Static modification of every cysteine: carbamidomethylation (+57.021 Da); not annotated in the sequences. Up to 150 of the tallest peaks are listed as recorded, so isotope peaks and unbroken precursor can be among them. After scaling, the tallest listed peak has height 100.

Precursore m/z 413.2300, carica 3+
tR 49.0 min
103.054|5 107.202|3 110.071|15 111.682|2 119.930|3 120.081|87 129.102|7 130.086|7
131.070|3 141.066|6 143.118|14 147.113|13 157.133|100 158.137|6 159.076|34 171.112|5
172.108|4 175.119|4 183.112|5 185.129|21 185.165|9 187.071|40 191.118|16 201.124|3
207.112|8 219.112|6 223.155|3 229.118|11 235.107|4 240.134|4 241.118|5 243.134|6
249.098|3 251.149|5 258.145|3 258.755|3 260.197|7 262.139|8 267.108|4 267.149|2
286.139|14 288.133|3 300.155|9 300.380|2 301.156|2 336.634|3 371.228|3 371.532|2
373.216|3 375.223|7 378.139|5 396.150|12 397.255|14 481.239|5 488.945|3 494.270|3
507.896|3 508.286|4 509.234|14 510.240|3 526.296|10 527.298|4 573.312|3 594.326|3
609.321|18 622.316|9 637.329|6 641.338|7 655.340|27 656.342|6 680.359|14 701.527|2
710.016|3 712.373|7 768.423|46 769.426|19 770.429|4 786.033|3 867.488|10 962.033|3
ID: ALDAVLEEHLK
Confidence: 99%
Other contenders: none
Modified residues: none
Chemical formula: C55H92N14O18
Calculated monoisotopic mass: 1236.6714 Da
Precursor neutral mass: 1236.668 Da
Residues whose order the peaks leave open: A1-L2
Annotated peaks: 157.133: a2, 768.423: y6, 655.340: y5, 185.129: b2, 769.426: y6 13C, 110.071: imm(H), 509.234: internal-LEEH, 286.139: internal-DAV, 397.255: y3, 147.113: y1, 396.150: internal-EEH, 526.296: y4, 867.488: y7, 300.155: b3, 129.102: y1-H2O, 130.086: y1-NH3, 260.197: y2, 656.342: y5 13C, 158.137: a2 13C, 637.329: y5-H2O, 378.139: internal-EEH-H2O, 770.429: y6 13C2, 508.286: y4-H2O, 527.298: y4 13C, 510.240: internal-LEEH 13C, 301.156: b3 13C

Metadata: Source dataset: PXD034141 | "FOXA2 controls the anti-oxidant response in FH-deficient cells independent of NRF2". The sample was taken from Mus musculus. Proteolysis was carried out with trypsin. The instrument was Q Exactive HF, and the fragmentation method was HCD.